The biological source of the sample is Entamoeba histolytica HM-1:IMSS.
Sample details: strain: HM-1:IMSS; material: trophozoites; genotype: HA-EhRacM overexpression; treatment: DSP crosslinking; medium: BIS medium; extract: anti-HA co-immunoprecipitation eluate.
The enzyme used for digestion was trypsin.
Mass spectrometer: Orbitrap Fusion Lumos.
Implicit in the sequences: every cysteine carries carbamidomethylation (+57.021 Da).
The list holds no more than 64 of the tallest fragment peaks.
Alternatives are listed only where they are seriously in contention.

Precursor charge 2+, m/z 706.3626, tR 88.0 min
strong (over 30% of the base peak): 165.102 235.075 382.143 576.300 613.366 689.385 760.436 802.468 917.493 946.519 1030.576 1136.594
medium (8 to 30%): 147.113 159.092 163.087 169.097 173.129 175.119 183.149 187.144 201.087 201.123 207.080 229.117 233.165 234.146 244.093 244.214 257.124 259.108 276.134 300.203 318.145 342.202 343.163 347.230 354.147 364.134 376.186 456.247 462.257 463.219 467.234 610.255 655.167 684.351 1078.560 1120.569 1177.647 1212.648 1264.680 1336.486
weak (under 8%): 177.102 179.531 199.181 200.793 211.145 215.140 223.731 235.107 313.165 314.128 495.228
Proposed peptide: M(ox)SFIDLINDLSK
Estimated probability: 0.99
Modifications: oxidation on M1
Elemental formula: C62H102N14O21S
Theoretical neutral mass: 1410.7065 Da
Error: +3.0 ppm
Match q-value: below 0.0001
Peak annotations: 147.113 is y1 | 234.146 is y2 | 347.230 is y3 | 462.257 is y4 | 576.300 is y5 | 689.385 is y6 | 802.468 is y7 | 917.493 is y8 | 1030.576 is y9 | 1177.647 is y10 | 1264.680 is y11 | 235.075 is b2 | 382.143 is b3 | 495.228 is b4 | 610.255 is b5 | 318.145 is b3-CH4SO | 364.134 is b3-H2O | 207.080 is a2 | 354.147 is a3 | 467.234 is a4 | 173.129 is int. LS-CO | 201.123 is int. LS | 229.117 is int. ID | 235.107 is int. SF | 342.202 is int. IDL | 343.163 is int. IND | 376.186 is int. FID | 456.247 is int. DLIN | 463.219 is int. SFID